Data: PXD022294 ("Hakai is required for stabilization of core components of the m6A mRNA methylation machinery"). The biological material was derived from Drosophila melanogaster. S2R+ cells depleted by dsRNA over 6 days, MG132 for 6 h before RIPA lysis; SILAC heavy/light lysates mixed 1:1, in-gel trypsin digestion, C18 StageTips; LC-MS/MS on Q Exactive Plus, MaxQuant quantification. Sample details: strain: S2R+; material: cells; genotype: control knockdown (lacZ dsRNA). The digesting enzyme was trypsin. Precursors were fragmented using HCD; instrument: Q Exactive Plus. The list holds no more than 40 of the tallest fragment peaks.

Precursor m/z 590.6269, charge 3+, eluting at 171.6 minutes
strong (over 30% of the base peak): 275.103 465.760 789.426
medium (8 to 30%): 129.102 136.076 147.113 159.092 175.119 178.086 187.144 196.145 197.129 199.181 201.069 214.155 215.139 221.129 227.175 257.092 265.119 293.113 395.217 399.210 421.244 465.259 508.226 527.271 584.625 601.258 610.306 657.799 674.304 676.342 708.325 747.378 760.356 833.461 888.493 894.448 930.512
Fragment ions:
175.119,y1+ +R
399.210,y3+ +SH
527.271,y4+ +Q
674.304,y5+ +M[+15.9949]
508.226,y7++ +C[+125.0477]L
601.258,y9++ +AD
657.799,y10++ +L
708.325,y11++ +T
610.306,y5-CH4SO+
214.155,a2+
584.625,precursor-H2O+++
Peptide: QLLTLADC[+125.0477]LM[+15.9949]QSHR (99%)
PTMs: N-ethylmaleimide on C8 and oxidation on M10
Intensity explained: 20%
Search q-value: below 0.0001
Taxon: Drosophila melanogaster